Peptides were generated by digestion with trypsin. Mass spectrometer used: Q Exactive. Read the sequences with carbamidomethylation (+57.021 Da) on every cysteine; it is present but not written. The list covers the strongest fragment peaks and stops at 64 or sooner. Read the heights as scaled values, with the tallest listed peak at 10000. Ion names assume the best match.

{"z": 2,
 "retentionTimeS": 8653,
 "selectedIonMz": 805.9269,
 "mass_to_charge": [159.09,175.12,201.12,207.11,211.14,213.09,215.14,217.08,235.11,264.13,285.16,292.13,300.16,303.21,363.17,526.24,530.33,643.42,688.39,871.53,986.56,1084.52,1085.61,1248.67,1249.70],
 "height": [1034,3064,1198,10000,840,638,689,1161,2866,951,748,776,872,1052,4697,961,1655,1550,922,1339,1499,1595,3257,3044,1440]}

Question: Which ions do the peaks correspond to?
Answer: 207.11 [a2], 235.11 [b2], 285.16 [int. ING], 363.17 [b3], 526.24 [b4], 530.33 [y5], 643.42 [y6], 871.53 [y8], 986.56 [y9], 1085.61 [y10], 1248.67 [y11]

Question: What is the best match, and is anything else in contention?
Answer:
1) SFQYVDDLINGLVK, 99%